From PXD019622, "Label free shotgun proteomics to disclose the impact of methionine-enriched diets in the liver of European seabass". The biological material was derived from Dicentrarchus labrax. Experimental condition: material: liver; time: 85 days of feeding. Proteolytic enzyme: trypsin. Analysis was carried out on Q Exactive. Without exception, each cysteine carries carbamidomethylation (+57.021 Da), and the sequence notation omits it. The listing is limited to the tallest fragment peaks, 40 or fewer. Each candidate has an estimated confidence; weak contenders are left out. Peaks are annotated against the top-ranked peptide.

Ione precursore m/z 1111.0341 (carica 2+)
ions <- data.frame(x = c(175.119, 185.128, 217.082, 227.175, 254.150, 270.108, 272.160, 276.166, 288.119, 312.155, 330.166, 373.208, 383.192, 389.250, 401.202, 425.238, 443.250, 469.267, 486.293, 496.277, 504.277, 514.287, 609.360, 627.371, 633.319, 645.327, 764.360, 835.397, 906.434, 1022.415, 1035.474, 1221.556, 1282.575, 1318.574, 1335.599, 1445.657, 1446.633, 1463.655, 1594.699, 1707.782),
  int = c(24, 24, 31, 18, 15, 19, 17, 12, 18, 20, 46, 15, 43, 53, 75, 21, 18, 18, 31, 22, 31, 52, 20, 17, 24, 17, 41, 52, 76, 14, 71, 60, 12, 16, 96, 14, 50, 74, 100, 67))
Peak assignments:
mz,ion
175.119,y1
185.128,b2
217.082,internal SE
227.175,internal IL
254.150,b3-H2O
270.108,internal ASE-H2O
272.160,b3
276.166,y2
288.119,internal ASE
312.155,internal SEI-H2O
330.166,internal SEI
373.208,a4
383.192,b4-H2O
389.250,y3
401.202,b4
443.250,internal SEIL
486.293,a5
496.277,b5-H2O
504.277,y4
514.287,b5
609.360,b6-H2O
627.371,b6
633.319,y5
764.360,y6
835.397,y7
906.434,y8
1035.474,y9
1221.556,y10
1318.574,y11-NH3
1335.599,y11
1445.657,y12-H2O
1446.633,y12-NH3
1463.655,y12
1594.699,y13
1707.782,y14
Candidates: {"LASEILMQNWEAAMEDLTR": "99%"}
Formula: C95H153N25O32S2
Precursor error: -0.8 ppm
Share of listed intensity explained: 94%
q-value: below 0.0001
Protein: Eukaryotic translation initiation factor 3 subunit E (EIF3E, A0A8P4JV12)
Protein positions: 174-192
Organism: Dicentrarchus labrax
Observed mass: 2220.054 Da